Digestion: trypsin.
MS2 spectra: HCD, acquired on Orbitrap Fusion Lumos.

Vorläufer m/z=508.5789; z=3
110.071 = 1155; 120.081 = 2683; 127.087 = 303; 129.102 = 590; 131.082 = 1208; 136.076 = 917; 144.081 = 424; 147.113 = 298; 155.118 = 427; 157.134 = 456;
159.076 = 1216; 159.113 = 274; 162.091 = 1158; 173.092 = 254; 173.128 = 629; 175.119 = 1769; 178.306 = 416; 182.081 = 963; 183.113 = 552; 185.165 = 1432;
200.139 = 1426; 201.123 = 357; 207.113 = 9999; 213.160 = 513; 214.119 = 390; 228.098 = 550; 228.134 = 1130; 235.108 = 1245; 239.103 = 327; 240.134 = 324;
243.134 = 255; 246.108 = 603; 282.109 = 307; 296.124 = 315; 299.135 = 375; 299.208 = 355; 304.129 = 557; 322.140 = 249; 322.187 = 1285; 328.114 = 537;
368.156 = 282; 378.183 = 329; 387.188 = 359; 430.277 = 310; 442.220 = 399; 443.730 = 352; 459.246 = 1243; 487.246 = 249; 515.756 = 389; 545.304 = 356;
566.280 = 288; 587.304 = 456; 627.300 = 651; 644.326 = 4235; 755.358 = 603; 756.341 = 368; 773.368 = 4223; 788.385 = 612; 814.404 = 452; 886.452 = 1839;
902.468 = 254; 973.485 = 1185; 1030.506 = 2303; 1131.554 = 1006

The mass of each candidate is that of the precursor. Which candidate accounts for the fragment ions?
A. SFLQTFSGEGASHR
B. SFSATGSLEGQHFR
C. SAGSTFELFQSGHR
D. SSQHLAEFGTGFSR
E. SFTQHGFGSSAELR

Candidate B.

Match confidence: almost certain
Explained peaks:
| m/z | ion |
|---|---|
| 110.07 | H immonium |
| 120.08 | F immonium |
| 131.08 | int(SA-CO) |
| 159.08 | int(SA) |
| 173.09 | int(AT) |
| 173.13 | int(SL-CO) |
| 175.12 | y1 |
| 183.11 | int(SL-H2O) |
| 201.12 | int(SL) |
| 207.11 | a2 |
| 228.10 | int(TGS-H2O) |
| 235.11 | b2 |
| 243.13 | int(LE) |
| 246.11 | int(TGS) |
| 304.13 | b3-H2O |
| 322.14 | b3 |
| 322.19 | y2 |
| 378.18 | y6-H2O 2+ |
| 387.19 | y6 2+ |
| 442.22 | y3-NH3 |
| 443.73 | y7 2+ |
| 459.25 | y3 |
| 487.25 | y8 2+ |
| 515.76 | y9 2+ |
| 566.28 | y10 2+ |
| 587.30 | y4 |
| 627.30 | y5-NH3 |
| 644.33 | y5 |
| 755.36 | y6-H2O |
| 756.34 | y6-NH3 |
| 773.37 | y6 |
| 886.45 | y7 |
| 973.49 | y8 |
| 1030.51 | y9 |
| 1131.55 | y10 |